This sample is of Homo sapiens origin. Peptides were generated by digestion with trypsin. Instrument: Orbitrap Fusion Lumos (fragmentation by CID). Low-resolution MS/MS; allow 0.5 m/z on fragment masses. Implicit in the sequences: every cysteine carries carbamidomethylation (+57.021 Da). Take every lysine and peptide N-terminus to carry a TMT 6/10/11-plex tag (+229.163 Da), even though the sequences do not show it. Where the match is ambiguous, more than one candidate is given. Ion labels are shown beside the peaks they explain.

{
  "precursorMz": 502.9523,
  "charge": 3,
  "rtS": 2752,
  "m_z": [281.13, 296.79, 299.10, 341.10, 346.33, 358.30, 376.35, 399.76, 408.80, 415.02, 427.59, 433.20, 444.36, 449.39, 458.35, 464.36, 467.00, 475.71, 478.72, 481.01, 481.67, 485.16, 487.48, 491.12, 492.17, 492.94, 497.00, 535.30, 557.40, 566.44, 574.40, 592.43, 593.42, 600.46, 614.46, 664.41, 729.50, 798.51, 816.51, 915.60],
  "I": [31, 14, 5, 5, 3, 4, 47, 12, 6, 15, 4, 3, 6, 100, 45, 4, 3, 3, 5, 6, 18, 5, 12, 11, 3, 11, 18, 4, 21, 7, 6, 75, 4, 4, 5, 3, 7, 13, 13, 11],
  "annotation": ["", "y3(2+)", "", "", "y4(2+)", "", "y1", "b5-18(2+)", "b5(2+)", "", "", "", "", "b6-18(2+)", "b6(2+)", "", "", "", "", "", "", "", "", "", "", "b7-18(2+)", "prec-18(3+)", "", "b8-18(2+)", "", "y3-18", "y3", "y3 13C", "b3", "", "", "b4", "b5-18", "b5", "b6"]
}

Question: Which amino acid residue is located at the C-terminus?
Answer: K, that is, lysine.

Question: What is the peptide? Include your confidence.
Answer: QLEESVSEK 99%

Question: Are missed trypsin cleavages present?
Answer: Count: 0.

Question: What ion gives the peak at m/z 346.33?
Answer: The signal at m/z 346.33 corresponds to y4(2+), namely the last 4 residues (VSEK), charge 2+.

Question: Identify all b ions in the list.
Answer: b3, b4, b5 and b6.